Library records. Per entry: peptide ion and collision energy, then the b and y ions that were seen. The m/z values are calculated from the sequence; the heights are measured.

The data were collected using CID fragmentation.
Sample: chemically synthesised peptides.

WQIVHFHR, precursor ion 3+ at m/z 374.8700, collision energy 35
- 175.119/36% = y_1
- 230.127/12% = y_3++
- 298.656/49% = y_4++
- 312.178/10% = y_2
- 315.145/27% = b_2
- 332.682/17% = b_5++
- 348.190/21% = y_5++
- 404.732/100% = y_6++
- 428.229/4% = b_3
- 459.246/40% = y_3
- 468.762/56% = y_7++
- 474.746/9% = b_7++
- 527.298/3% = b_4
- 596.305/7% = y_4
- 664.357/3% = b_5
- 695.374/5% = y_5
- 808.458/1% = y_6
- 811.425/1% = b_6

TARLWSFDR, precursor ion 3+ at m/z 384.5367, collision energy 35
- 165.100/1% = b_3++
- 173.092/12% = b_2
- 175.119/10% = y_1
- 219.111/17% = y_3++
- 221.642/2% = b_4++
- 262.627/32% = y_4++
- 290.146/31% = y_2
- 314.682/100% = b_5++
- 329.193/6% = b_3
- 358.198/41% = b_6++
- 412.208/2% = y_6++
- 431.732/7% = b_7++
- 437.214/71% = y_3
- 442.277/14% = b_4
- 489.246/7% = b_8++
- 490.259/63% = y_7++
- 524.246/98% = y_4
- 525.778/63% = y_8++
- 628.357/20% = b_5
- 710.326/2% = y_5
- 715.389/8% = b_6
- 823.410/1% = y_6
- 862.457/1% = b_7

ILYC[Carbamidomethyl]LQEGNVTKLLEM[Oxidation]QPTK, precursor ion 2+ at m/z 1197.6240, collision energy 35
- 345.213/21% = y_3
- 390.239/4% = b_3
- 473.272/8% = y_4
- 550.269/13% = b_4
- 602.834/10% = y_10++
- 620.307/31% = y_5
- 652.368/1% = y_11++
- 663.353/10% = b_5
- 709.390/4% = y_12++
- 749.350/35% = y_6
- 791.412/9% = b_6
- 802.422/3% = y_14++
- 823.453/14% = b_14++
- 862.434/52% = y_7
- 920.455/52% = b_7
- 922.993/11% = y_16++
- 961.492/7% = b_16++
- 975.518/72% = y_8
- 977.476/5% = b_8
- 1003.008/31% = y_17++
- 1091.519/18% = b_9
- 1103.613/58% = y_9
- 1141.082/72% = y_19++
- 1190.587/3% = b_10
- 1204.661/14% = y_10
- 1291.635/17% = b_11
- 1303.729/24% = y_11
- 1417.772/25% = y_12
- 1419.730/16% = b_12
- 1474.793/100% = y_13
- 1532.814/35% = b_13
- 1603.836/40% = y_14
- 1645.898/50% = b_14
- 1731.895/20% = y_15
- 1774.941/53% = b_15
- 1921.976/12% = b_16

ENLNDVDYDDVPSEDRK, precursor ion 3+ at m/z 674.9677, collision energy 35
- 244.093/2% = b_2
- 274.145/1% = y_4++
- 303.214/8% = y_2
- 317.661/1% = y_5++
- 357.177/2% = b_3
- 366.188/29% = y_6++
- 415.722/8% = y_7++
- 418.241/3% = y_3
- 471.220/1% = b_4
- 473.235/9% = y_8++
- 530.749/17% = y_9++
- 547.283/2% = y_4
- 586.247/1% = b_5
- 612.281/49% = y_10++
- 634.315/3% = y_5
- 669.794/1% = y_11++
- 685.315/1% = b_6
- 719.328/74% = y_12++
- 731.368/25% = y_6
- 776.842/80% = y_13++
- 800.342/1% = b_7
- 830.437/9% = y_7
- 833.863/100% = y_14++
- 890.405/29% = y_15++
- 945.464/3% = y_8
- 947.427/2% = y_16++
- 963.405/1% = b_8
- 1060.491/1% = y_9
- 1078.432/1% = b_9
- 1193.459/3% = b_10
- 1223.554/1% = y_10
- 1292.528/1% = b_11
- 1338.581/1% = y_11

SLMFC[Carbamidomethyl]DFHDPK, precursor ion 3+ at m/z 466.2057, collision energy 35
- 147.113/1% = y_1
- 180.100/1% = y_3++
- 201.123/10% = b_2
- 244.166/21% = y_2
- 322.164/1% = y_5++
- 332.164/2% = b_3
- 359.193/1% = y_3
- 459.692/2% = y_7++
- 479.232/1% = b_4
- 496.251/1% = y_4
- 519.712/1% = b_8++
- 533.227/8% = y_8++
- 577.226/30% = b_9++
- 598.747/100% = y_9++
- 625.752/1% = b_10++
- 639.263/1% = b_5
- 643.320/1% = y_5
- 655.289/1% = y_10++
- 754.290/1% = b_6
- 758.347/1% = y_6
- 901.358/1% = b_7
- 918.377/1% = y_7
- 1065.446/1% = y_8

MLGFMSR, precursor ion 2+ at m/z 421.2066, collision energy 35
- 175.119/2% = y_1
- 245.132/29% = b_2
- 262.151/2% = y_2
- 270.634/1% = y_4++
- 299.144/1% = y_5++
- 302.153/4% = b_3
- 393.191/15% = y_3
- 449.222/3% = b_4
- 540.260/4% = y_4
- 580.262/1% = b_5
- 597.281/100% = y_5
- 667.294/1% = b_6
- 710.365/11% = y_6

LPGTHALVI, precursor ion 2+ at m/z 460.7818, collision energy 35
- 132.102/2% = y_1
- 211.144/3% = b_2
- 231.170/19% = y_2
- 268.166/1% = b_3
- 289.158/4% = b_6++
- 327.203/1% = y_6++
- 344.254/1% = y_3
- 345.700/13% = b_7++
- 355.713/1% = y_7++
- 369.213/1% = b_4
- 395.235/100% = b_8++
- 404.240/46% = y_8++
- 415.292/2% = y_4
- 506.272/4% = b_5
- 552.350/1% = y_5
- 577.309/8% = b_6
- 653.398/1% = y_6
- 690.393/40% = b_7
- 710.420/8% = y_7
- 789.462/51% = b_8
- 807.472/6% = y_8

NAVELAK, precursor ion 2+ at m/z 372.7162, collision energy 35
- 147.113/4% = y_1
- 186.087/3% = b_2
- 218.150/1% = y_2
- 280.176/1% = y_5++
- 285.156/1% = b_3
- 315.695/1% = y_6++
- 414.198/1% = b_4
- 460.277/1% = y_4
- 527.282/1% = b_5
- 559.345/100% = y_5
- 598.320/1% = b_6
- 630.382/14% = y_6

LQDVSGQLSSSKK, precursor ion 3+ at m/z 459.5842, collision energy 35
- 138.108/1% = y_2++
- 147.113/1% = y_1
- 225.140/4% = y_4++
- 242.150/9% = b_2
- 268.656/1% = y_5++
- 275.208/1% = y_2
- 325.198/1% = y_6++
- 357.177/2% = b_3
- 362.240/1% = y_3
- 389.227/1% = y_7++
- 417.738/1% = y_8++
- 449.272/2% = y_4
- 456.245/1% = b_4
- 461.254/1% = y_9++
- 510.788/7% = y_10++
- 536.304/4% = y_5
- 543.277/1% = b_5
- 568.301/100% = y_11++
- 600.299/1% = b_6
- 615.820/1% = b_12++
- 632.331/18% = y_12++
- 649.388/2% = y_6
- 728.357/2% = b_7
- 777.446/1% = y_7
- 834.468/1% = y_8
- 841.441/1% = b_8
- 921.500/1% = y_9
- 928.473/1% = b_9
- 1020.568/1% = y_10
- 1102.537/1% = b_11

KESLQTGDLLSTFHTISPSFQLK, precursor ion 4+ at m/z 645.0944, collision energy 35
- 258.145/1% = b_2
- 260.197/1% = y_2
- 268.166/1% = y_4++
- 293.663/1% = b_5++
- 344.187/2% = b_6++
- 345.177/1% = b_3
- 360.208/5% = y_6++
- 372.698/1% = b_7++
- 388.255/1% = y_3
- 403.724/6% = y_7++
- 430.211/3% = b_8++
- 435.571/2% = y_11+++
- 458.261/4% = b_4
- 460.266/2% = y_8++
- 469.254/2% = y_12+++
- 486.753/7% = b_9++
- 498.265/6% = y_13+++
- 535.324/8% = y_4
- 535.959/8% = y_14+++
- 543.295/19% = b_10++
- 553.618/7% = b_15+++
- 573.654/6% = y_15+++
- 586.320/9% = b_5
- 586.812/9% = b_11++
- 611.996/7% = y_16+++
- 620.323/39% = b_17+++
- 622.356/13% = y_5
- 631.004/100% = y_17+++
- 637.335/8% = b_12++
- 652.854/4% = y_11++
- 687.367/3% = b_6
- 703.377/14% = y_12++
- 707.372/2% = y_19+++
- 710.870/2% = b_13++
- 719.409/10% = y_6
- 744.389/4% = b_7
- 746.893/53% = y_13++
- 773.394/3% = b_21+++
- 774.078/7% = y_21+++
- 779.399/17% = b_14++
- 803.435/24% = y_14++
- 806.441/10% = y_7
- 811.088/4% = b_22+++
- 817.092/4% = y_22+++
- 829.923/8% = b_15++
- 859.416/8% = b_8
- 859.977/8% = y_15++
- 886.465/9% = b_16++
- 919.525/2% = y_8
- 929.981/10% = b_17++
- 972.500/5% = b_9
- 978.507/1% = b_18++
- 996.525/1% = y_18++
- 1020.572/1% = y_9
- 1060.555/1% = y_19++
- 1085.584/1% = b_10
- 1095.557/1% = b_20++
- 1157.631/1% = y_10
- 1159.587/1% = b_21++
- 1160.613/1% = y_21++
- 1172.616/1% = b_11

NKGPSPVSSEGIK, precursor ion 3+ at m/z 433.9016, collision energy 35
- 147.113/2% = y_1
- 159.113/1% = y_3++
- 199.113/1% = b_4++
- 242.629/2% = b_5++
- 243.145/4% = b_2
- 260.197/1% = y_2
- 267.150/1% = y_5++
- 291.156/48% = b_6++
- 300.167/1% = b_3
- 310.666/16% = y_6++
- 317.218/5% = y_3
- 340.690/67% = b_7++
- 360.200/1% = y_7++
- 384.206/18% = b_8++
- 397.219/2% = b_4
- 408.727/55% = y_8++
- 427.722/16% = b_9++
- 446.261/3% = y_4
- 452.243/3% = y_9++
- 484.251/26% = b_5
- 492.243/3% = b_10++
- 500.769/1% = y_10++
- 520.754/4% = b_11++
- 529.280/8% = y_11++
- 533.293/12% = y_5
- 577.296/6% = b_12++
- 581.304/1% = b_6
- 593.327/3% = y_12++
- 620.325/100% = y_6
- 680.373/7% = b_7
- 719.393/11% = y_7
- 767.405/1% = b_8
- 816.446/2% = y_8
- 854.437/1% = b_9

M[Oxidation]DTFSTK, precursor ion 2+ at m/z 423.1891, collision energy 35
- 147.113/19% = y_1
- 248.160/28% = y_2
- 263.070/65% = b_2
- 292.158/5% = y_5++
- 335.193/59% = y_3
- 349.671/5% = y_6++
- 364.117/27% = b_3
- 482.261/53% = y_4
- 511.186/11% = b_4
- 583.309/100% = y_5
- 598.218/7% = b_5
- 698.336/43% = y_6
- 699.265/22% = b_6

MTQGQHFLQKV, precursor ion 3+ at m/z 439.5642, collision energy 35
- 233.095/10% = b_2
- 244.166/1% = y_4++
- 246.181/2% = y_2
- 317.700/1% = y_5++
- 342.150/2% = b_6++
- 361.154/1% = b_3
- 374.240/2% = y_3
- 386.229/3% = y_6++
- 415.684/2% = b_7++
- 418.175/3% = b_4
- 450.259/1% = y_7++
- 472.226/1% = b_8++
- 478.769/17% = y_8++
- 487.324/4% = y_4
- 536.256/1% = b_9++
- 542.799/34% = y_9++
- 546.234/1% = b_5
- 593.322/100% = y_10++
- 600.303/6% = b_10++
- 634.392/4% = y_5
- 683.293/1% = b_6
- 771.451/1% = y_6
- 830.361/1% = b_7
- 899.510/1% = y_7
- 943.445/1% = b_8
- 956.531/1% = y_8
- 1071.504/1% = b_9